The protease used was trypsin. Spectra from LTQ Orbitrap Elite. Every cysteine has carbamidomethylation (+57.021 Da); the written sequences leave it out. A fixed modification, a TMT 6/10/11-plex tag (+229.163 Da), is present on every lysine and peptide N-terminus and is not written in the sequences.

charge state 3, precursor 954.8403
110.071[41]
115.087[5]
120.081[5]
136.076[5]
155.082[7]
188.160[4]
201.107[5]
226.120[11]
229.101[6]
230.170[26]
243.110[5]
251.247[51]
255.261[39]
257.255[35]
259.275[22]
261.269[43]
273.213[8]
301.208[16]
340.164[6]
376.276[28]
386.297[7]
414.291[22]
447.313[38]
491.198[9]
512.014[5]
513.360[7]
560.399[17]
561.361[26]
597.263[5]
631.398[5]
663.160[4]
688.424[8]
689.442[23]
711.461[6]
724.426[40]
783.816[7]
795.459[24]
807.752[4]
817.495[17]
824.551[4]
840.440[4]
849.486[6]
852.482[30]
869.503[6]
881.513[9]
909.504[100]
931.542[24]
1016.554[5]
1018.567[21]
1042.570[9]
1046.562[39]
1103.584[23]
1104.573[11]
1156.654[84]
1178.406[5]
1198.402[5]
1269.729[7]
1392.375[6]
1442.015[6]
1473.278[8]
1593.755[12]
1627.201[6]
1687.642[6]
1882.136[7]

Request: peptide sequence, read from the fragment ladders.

The precursor sits at m/z 954.8403 with charge 3+, so the neutral mass is 2861.499 Da.

y series, C-terminal residue first, counted from water plus a proton (19.018):
y1 376.276: +357.258 = K(+229.16)
y2 447.313: +71.037 = A
y3 560.399: +113.086 = L/I
y4 689.442: +129.043 = E
y5 817.495: +128.053 = Q
y6 931.542: +114.047 = N
y8 1156.654: +225.112 = possibly P + Q (order not shown)
y9 1269.729: +113.075 = L/I
Step from the final y ion to the whole peptide (MH+): 1592.78 = a gap that this step does not resolve

Here is the b series, read from the N-terminus and starting from a proton (1.007):
b1 301.208: +300.201 = A with the terminal +229.16
b2 414.291: +113.083 = L/I
b3 561.361: +147.070 = F
b4 724.426: +163.065 = Y
b5 795.459: +71.033 = A
b6 852.482: +57.023 = G
b7 909.504: +57.022 = G
b8 1046.562: +137.058 = H
b9 1103.584: +57.022 = G

b 1103.584 plus y 1269.729 differs from the neutral mass plus two protons by 490.20 = a gap that this step does not resolve

The steps fix ALFYAGGHG{490.20}L{225.112}NQELAK, where a mass stands for residues that they leave open. L = Leu or Ile.

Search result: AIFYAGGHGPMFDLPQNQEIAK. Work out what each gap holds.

- PMFD: calculated 490.189, observed 490.20
- PQ: calculated 225.111, observed 225.112
Whole peptide: calculated 2861.494 Da, measured 2861.499.

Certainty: 99%
What each peak is:
110.071 → H immonium
120.081 → F immonium
136.076 → Y immonium
155.082 → internal-GP
201.107 → internal-PM-CO
226.120 → internal-PQ
229.101 → internal-PM
230.170 → tag ion
243.110 → internal-QN
273.213 → a1+
301.208 → b1+
340.164 → internal-PQN
376.276 → y1+
386.297 → a2+
414.291 → b2+
447.313 → y2+
491.198 → internal-PMFD
560.399 → y3+
561.361 → b3+
597.263 → internal-PQNQE
689.442 → y4+
724.426 → b4+
795.459 → b5+
817.495 → y5+
852.482 → b6+
881.513 → a7+
909.504 → b7+
931.542 → y6+
1018.567 → a8+
1042.570 → y7-NH3+
1046.562 → b8+
1103.584 → b9+
1156.654 → y8+
1269.729 → y9+